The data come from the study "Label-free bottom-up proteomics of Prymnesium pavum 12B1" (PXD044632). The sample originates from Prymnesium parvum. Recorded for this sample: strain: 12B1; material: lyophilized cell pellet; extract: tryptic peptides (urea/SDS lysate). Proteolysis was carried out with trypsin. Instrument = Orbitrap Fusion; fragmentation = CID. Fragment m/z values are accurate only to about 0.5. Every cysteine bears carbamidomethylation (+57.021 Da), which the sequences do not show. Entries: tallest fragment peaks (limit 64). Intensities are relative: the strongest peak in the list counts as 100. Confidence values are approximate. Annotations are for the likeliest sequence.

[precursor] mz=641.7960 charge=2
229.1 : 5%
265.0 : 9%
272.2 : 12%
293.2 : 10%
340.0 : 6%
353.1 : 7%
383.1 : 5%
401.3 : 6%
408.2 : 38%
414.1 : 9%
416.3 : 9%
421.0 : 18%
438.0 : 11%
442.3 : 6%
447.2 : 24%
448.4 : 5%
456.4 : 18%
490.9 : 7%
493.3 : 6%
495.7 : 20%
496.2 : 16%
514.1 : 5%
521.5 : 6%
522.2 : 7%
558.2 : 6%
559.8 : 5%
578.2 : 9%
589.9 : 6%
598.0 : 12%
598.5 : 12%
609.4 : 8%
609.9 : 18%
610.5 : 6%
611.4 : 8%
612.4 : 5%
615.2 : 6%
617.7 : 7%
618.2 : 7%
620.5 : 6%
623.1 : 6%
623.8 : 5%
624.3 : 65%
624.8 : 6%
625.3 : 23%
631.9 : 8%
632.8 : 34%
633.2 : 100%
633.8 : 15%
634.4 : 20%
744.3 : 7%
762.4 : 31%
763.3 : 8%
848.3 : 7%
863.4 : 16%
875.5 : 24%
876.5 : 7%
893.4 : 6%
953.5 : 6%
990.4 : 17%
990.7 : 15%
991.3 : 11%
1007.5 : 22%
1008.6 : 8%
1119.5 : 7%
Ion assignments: 447.2 = y(4), 762.4 = y(7) +EGE, 875.5 = y(8) +L, 990.4 = y(9) +D, 495.7 = y(9) 2+, 1119.5 = y(10) +E, 293.2 = b(2) +YE, 408.2 = b(3) +D, 521.5 = b(4) +L, 893.4 = b(8), 558.2 = y(5)-H2O, 744.3 = y(7)-H2O, 265.0 = a(2), 493.3 = a(4), 632.8 = parent-H2O 2+, 448.4 = y(4) isotope, 763.3 = y(7) isotope, 876.5 = y(8) isotope
Candidate sequences:
- YEDLEGEGSKR (0.99)
Modifications: none
Chemical formula: C53H83N15O22
Calculated monoisotopic mass: 1281.5837 Da
Share of listed intensity explained: 31%
Bond coverage: 6 of 10
From protein: polyribonucleotide nucleotidyltransferase (AB1Y20_019458, A0AB34JR88)
Location: 490-500
Taxon: Prymnesium parvum
Order not shown by the fragments: E5-E7, S9-R11